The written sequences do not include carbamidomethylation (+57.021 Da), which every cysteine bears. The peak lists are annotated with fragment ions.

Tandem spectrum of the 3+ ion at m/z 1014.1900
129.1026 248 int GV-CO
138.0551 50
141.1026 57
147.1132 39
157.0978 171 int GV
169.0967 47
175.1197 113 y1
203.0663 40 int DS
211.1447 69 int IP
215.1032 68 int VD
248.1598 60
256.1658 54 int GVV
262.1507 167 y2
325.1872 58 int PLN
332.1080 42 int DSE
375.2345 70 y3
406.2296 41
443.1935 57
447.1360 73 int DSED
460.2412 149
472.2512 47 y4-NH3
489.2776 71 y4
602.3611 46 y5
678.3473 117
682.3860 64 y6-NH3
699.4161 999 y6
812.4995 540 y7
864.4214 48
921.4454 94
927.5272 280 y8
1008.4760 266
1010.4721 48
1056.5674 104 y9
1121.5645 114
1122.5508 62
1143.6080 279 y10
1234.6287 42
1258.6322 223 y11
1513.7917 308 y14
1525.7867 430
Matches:
* [Carbamyl]-DELIPEYLNFIHGVVDSEDLPLNISR (prob. 90%)
Modifications: carbamylation on the N-terminus; Error: +9.6 ppm; Intensity explained: 71%; Cleavages seen: 12 of 25

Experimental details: Sample organism: Homo sapiens. The sample: material: ejaculated spermatozoa. The peptide ions were fragmented by HCD.